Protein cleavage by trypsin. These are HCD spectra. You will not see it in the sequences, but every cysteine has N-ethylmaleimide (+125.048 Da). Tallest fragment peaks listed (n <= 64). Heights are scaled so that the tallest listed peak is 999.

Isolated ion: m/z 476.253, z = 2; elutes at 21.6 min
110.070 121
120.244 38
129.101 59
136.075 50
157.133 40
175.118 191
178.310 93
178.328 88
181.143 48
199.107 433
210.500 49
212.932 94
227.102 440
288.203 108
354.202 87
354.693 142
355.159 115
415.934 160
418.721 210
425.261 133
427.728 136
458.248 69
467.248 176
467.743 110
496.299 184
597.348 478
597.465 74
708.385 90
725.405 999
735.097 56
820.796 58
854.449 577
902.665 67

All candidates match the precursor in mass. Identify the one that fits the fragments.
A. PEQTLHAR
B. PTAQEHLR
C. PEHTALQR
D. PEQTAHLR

(D)

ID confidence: 0.99
Interpreted peaks:
immonium H 110.070
y1 175.118
a2 199.107
b2 227.102
y2 288.203
y6-H2O++ 354.202
y6-NH3++ 354.693
b3 355.159
y7-H2O++ 418.721
y3 425.261
y7++ 427.728
prec-H2O++ 467.248
prec-NH3++ 467.743
y4 496.299
y5 597.348
y6-NH3 708.385
y6 725.405
y7 854.449